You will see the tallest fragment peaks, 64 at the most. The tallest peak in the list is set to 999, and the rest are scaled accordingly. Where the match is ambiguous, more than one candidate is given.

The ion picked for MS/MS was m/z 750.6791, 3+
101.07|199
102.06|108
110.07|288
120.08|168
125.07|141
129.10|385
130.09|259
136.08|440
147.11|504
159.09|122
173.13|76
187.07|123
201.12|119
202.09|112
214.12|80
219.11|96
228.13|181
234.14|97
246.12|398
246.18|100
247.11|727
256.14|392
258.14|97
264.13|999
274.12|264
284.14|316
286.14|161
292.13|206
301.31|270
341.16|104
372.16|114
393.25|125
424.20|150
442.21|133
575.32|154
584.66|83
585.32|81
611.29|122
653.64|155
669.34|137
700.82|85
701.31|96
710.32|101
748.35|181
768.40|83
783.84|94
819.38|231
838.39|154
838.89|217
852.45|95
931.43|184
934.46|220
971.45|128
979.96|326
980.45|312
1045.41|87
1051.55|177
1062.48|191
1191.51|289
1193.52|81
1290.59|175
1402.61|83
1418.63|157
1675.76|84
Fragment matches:
* 101.07 = a_1
* 102.06 = imm E
* 110.07 = imm H
* 120.08 = imm F
* 129.10 = y_1-H2O
* 130.09 = y_1-NH3
* 136.08 = imm Y
* 147.11 = y_1
* 159.09 = imm W
* 173.13 = int(TV-CO)
* 201.12 = int(TV)
* 228.13 = int(VQ)
* 246.12 = y_4-NH3²⁺
* 246.18 = y_2
* 256.14 = int(PW-CO)
* 258.14 = int(GTV)
* 264.13 = a_2
* 274.12 = b_2-H2O
* 284.14 = int(PW)
* 292.13 = b_2
* 341.16 = int(PWG)
* 372.16 = b_3-NH3
* 393.25 = y_3
* 442.21 = int(PWGT)
* 611.29 = y_5
* 653.64 = y_17³⁺
* 669.34 = int(PWGTVQ)
* 700.82 = y_12-H2O²⁺
* 701.31 = y_12-NH3²⁺
* 748.35 = y_6
* 819.38 = y_7
* 838.39 = y_15²⁺
* 838.89 = y_15²⁺ 13C
* 931.43 = y_16²⁺
* 971.45 = y_17-NH3²⁺
* 979.96 = y_17²⁺
* 1062.48 = y_9
* 1191.51 = y_10
* 1290.59 = y_11
* 1418.63 = y_12
* 1675.76 = y_15
Likeliest peptide: QYPWGTVQVENEAHCDFVK - 99%
Share of listed intensity explained: 71%
Cleavages seen: 13 of 18
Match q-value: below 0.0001
Precursor neutral mass: 2249.015 Da
Order not fixed by the main ion series: Q1-Y2, G5-V7, N11-E12, C15-D16

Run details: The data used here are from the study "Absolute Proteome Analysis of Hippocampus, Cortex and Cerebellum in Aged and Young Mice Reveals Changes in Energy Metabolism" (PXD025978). The sample originates from Mus musculus. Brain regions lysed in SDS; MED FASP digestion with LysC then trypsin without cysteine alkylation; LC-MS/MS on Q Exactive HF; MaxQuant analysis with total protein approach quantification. Sample details: strain: C57BL/10J; extract: SDS lysate, MED FASP LysC and trypsin digest. Proteins were cut into peptides with trypsin. MS2 spectra: HCD, acquired on Q Exactive HF.